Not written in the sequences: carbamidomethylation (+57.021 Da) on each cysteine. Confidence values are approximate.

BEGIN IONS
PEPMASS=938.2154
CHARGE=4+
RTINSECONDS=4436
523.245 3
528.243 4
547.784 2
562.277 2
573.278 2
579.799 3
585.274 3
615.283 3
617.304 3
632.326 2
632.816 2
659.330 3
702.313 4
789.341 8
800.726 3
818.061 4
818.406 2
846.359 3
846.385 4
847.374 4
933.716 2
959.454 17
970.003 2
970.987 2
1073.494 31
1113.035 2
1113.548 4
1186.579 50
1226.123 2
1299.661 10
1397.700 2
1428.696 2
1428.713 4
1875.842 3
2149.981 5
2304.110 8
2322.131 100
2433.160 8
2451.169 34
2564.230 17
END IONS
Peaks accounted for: y20^2 = 1113.035; y21 +P = 2322.131; y22 +E = 2451.169; y23 +I = 2564.230; b4 = 528.243; b5 +S = 615.283; b6 +S = 702.313; b7 +S = 789.341; b8 +G = 846.359; b9 +I = 959.454; b10 +N = 1073.494; b11 +I = 1186.579; b12 +I = 1299.661; b13 +E = 1428.713; y10-NH3^2 = 547.784; y21-H2O = 2304.110; y22-H2O = 2433.160; b11-NH3^2 = 585.274; precursor-H2O^4 = 933.716
Proposed sequence: RQENSSSGINIIEPGTEYISNFTTHTINAPTETK
ID confidence: 90%
PTMs: none
Monoisotopic mass: 3748.8180 Da
Precursor error: +3.9 ppm
Intensity explained: 84%
Backbone bonds with an ion: 11 of 33
Protein: TonB-linked outer membrane protein, SusC/RagA family (SAMN05444388_10231, A0A1M5IDF3)
Protein positions: 558-591
Protein's organism: Flavobacterium johnsoniae
Order taken from the database: R1-N4, G15-K34

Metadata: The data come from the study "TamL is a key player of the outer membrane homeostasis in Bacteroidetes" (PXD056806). Sample species: Flavobacterium johnsoniae. Conditions of this sample: medium: CYE medium. Digestion was done with trypsin. Run on timsTOF Pro.